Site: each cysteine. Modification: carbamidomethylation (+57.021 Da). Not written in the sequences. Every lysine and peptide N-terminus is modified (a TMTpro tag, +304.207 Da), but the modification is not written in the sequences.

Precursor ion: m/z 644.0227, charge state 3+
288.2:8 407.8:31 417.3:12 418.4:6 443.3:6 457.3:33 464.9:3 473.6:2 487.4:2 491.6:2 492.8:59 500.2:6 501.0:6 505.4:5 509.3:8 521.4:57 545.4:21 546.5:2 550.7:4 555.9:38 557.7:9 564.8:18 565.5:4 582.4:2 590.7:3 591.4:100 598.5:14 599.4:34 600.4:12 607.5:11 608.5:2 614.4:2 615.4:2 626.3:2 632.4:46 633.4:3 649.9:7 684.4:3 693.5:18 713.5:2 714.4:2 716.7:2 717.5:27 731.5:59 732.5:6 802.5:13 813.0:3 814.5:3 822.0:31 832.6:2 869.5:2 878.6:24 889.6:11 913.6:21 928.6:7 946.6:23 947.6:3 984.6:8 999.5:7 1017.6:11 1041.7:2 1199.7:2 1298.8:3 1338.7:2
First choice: LSPDPVAGSAVSQELR (very strong, 99%)
Mods: only the fixed ones; Monoisotopic mass: 1929.0492 Da; Precursor mass error: -1.5 ppm; Share of listed intensity explained: 83%; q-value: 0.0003; Protein: Telomerase Cajal body protein 1 (WRAP53, Q9BUR4); Position in protein: 53-68; Neutral mass: 1929.046 Da; Residues the ladder does not order: L1-S2, P3-D4
Peak labels: 288.2 = y(2), 407.8 = b(5)++, 417.3 = y(3), 464.9 = y(9)-H2O++, 492.8 = b(7)++, 505.4 = b(2), 509.3 = y(10)++, 521.4 = b(8)++, 545.4 = y(4), 546.5 = y(4) isotope, 555.9 = b(9)-H2O++, 564.8 = b(9)++, 591.4 = b(10)-H2O++, 598.5 = y(12)-H2O++, 607.5 = y(12)++, 614.4 = y(5)-H2O, 632.4 = y(5), 633.4 = y(5) isotope, 649.9 = b(11)++, 684.4 = b(12)-H2O++, 693.5 = b(12)++, 714.4 = y(6)-NH3, 717.5 = b(4), 731.5 = y(6), 732.5 = y(6) isotope, 802.5 = y(7), 813.0 = b(14)-H2O++, 814.5 = b(5), 822.0 = b(14)++, 878.6 = b(15)++, 889.6 = y(8), 913.6 = b(6), 928.6 = y(9)-H2O, 946.6 = y(9), 947.6 = y(9) isotope, 984.6 = b(7), 999.5 = y(10)-H2O, 1017.6 = y(10), 1041.7 = b(8), 1199.7 = b(10), 1298.8 = b(11)

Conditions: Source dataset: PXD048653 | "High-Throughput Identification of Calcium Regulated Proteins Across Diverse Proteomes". The sample comes from Homo sapiens. Sample conditions: strain: HEK293T; material: cell lysate, soluble fraction after heating; treatment: thermal gradient 42-62 °C (PISA); fraction: 2. The proteins were cleaved with trypsin. Instrument = Orbitrap Eclipse; fragmentation = CID. Fragment masses are of low resolution, good to about 0.5 m/z.